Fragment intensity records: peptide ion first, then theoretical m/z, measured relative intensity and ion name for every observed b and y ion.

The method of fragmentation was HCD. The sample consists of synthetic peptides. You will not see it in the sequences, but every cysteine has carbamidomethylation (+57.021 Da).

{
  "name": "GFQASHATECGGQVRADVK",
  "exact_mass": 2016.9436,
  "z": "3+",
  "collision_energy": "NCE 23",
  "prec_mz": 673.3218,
  "msms": [[936.426,9,"b18 2+"],[907.434,4,"y17 2+"],[886.892,100,"b17 2+"],[843.405,10,"y16 2+"],[807.886,7,"y15 2+"],[764.370,7,"y14 2+"],[699.321,2,"b7"],[695.841,6,"y13 2+"],[660.322,3,"y12 2+"],[628.284,1,"b6"],[609.798,1,"y11 2+"],[545.277,3,"y10 2+"],[491.225,2,"b5"],[404.193,1,"b4"],[333.156,3,"b3"],[246.181,60,"y2"],[205.097,2,"b2"],[147.113,7,"y1"]]
}

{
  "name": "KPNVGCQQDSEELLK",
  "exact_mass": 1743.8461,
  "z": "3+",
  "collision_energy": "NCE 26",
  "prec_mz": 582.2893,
  "msms": [[961.484,36,"y8"],[833.425,100,"y7"],[784.377,36,"b7"],[718.398,64,"y6"],[686.794,6,"b12 2+"],[656.318,54,"b6"],[631.366,24,"y5"],[545.275,28,"y9 2+"],[514.235,20,"b9 2+"],[502.324,9,"y4"],[496.288,26,"b5"],[456.721,10,"b8 2+"],[439.266,28,"b4"],[392.692,39,"b7 2+"],[373.281,6,"y3"],[340.198,6,"b3"],[328.663,13,"b6 2+"],[260.197,20,"y2"],[226.155,12,"b2"],[147.113,24,"y1"]]
}

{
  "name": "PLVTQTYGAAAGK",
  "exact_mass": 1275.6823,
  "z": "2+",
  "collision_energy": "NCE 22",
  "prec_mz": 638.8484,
  "msms": [[1179.637,7,"y12"],[1073.563,6,"b11"],[1066.553,61,"y11"],[1002.525,6,"b10"],[967.484,84,"y10"],[931.488,5,"b9"],[866.437,25,"y9"],[860.451,2,"b8"],[803.430,6,"b7"],[738.378,36,"y8"],[640.366,11,"b6"],[637.330,25,"y7"],[590.322,6,"y12 2+"],[539.319,17,"b5"],[533.780,7,"y11 2+"],[474.267,17,"y6"],[433.722,1,"y9 2+"],[417.246,4,"y5"],[411.260,20,"b4"],[346.208,10,"y4"],[310.213,69,"b3"],[275.171,13,"y3"],[211.144,100,"b2"],[204.134,17,"y2"],[147.113,6,"y1"]]
}

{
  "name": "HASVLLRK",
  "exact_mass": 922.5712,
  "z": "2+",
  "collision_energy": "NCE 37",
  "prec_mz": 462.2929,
  "msms": [[786.520,84,"y7"],[715.482,79,"y6"],[628.450,11,"y5"],[529.382,14,"y4"],[508.288,4,"b5"],[395.204,7,"b4"],[389.240,11,"b7 2+"],[303.214,7,"y2"],[296.135,4,"b3"],[209.103,100,"b2"],[147.113,82,"y1"]]
}

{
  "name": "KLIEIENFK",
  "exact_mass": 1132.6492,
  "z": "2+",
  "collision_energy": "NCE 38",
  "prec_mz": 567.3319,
  "msms": [[1005.562,41,"y8"],[987.551,5,"b8"],[892.477,90,"y7"],[840.483,12,"b7"],[779.393,61,"y6"],[726.440,16,"b6"],[650.351,65,"y5"],[597.397,13,"b5"],[537.267,62,"y4"],[484.313,16,"b4"],[408.224,100,"y3"],[390.200,3,"y6 2+"],[355.270,22,"b3"],[294.181,80,"y2"],[242.186,35,"b2"],[147.113,79,"y1"]]
}